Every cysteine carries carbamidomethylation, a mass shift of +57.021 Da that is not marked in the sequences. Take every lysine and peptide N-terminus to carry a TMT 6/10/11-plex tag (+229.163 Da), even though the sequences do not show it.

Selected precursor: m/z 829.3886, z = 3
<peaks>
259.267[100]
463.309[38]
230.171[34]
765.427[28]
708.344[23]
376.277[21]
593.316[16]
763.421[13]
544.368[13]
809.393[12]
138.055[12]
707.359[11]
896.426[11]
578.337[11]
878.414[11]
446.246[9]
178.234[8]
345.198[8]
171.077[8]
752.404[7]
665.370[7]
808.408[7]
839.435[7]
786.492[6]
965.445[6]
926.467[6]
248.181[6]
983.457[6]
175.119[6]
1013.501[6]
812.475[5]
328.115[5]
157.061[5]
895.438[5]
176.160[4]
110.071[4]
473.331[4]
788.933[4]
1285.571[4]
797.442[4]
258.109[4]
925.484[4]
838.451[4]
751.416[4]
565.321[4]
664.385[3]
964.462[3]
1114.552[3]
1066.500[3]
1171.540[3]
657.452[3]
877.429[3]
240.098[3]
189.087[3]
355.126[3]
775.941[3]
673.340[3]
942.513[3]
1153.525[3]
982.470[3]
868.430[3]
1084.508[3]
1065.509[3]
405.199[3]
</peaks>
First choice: DTFN(+0.98)TSSTSNSTSSSSSN(+0.98)SK (95%)
Modified residues: deamidation on N4 and deamidation on N18
Chemical formula: C93[13C]8H162N24[15N]2O46
Calculated monoisotopic mass: 2485.1346 Da
Explained intensity: 46%
Cleavages seen: 19 of 19
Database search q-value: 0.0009
Protein match: Foldase protein PrsA (prsA, P24327)
Species: Bacillus subtilis
Neutral mass: 2485.144 Da
Annotated peaks:
ion	m/z
cleaved tag	230.171
b1	345.198
y1	376.277
b2	446.246
y2	463.309
a3	565.321
y3	578.337
b3	593.316
y4	665.370
b4	708.344
y5	752.404
b5	809.393
y6	839.435
a6	868.430
b6-H2O	878.414
b6	896.426
y7	926.467
b7-H2O	965.445
b7	983.457
y8	1013.501
b8-H2O	1066.500
b8	1084.508
y9	1114.552
b9-H2O	1153.525
b9	1171.540
b10	1285.571

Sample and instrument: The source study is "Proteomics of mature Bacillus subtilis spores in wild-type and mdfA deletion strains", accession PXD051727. The analysed material came from Bacillus subtilis PY79. Sample details: strain: PY79; material: mature spores; extract: high pH reversed-phase peptide fraction; fraction: 1. The proteins had been digested by trypsin. Run on Orbitrap Fusion.